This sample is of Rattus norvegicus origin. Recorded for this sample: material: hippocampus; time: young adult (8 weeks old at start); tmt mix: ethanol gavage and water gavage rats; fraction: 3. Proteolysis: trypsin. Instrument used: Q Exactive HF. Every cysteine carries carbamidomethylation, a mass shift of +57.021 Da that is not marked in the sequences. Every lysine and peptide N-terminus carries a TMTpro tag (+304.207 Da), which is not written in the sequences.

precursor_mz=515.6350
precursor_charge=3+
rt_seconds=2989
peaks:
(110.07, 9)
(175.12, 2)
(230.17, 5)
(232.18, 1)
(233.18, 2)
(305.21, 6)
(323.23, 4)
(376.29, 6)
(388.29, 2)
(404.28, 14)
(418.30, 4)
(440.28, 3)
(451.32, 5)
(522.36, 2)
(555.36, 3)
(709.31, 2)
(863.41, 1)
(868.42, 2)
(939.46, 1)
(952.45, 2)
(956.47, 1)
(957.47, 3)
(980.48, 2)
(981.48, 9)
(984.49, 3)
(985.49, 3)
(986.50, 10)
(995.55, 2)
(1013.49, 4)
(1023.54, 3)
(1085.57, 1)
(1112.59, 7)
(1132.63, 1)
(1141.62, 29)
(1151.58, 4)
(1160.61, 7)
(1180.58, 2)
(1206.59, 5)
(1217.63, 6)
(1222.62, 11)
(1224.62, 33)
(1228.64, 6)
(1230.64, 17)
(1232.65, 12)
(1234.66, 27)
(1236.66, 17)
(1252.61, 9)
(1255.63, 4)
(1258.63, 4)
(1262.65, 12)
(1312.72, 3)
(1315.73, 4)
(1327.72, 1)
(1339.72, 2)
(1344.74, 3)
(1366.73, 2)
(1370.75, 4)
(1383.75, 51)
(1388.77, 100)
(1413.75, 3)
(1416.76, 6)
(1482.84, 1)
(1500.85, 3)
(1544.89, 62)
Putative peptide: unassigned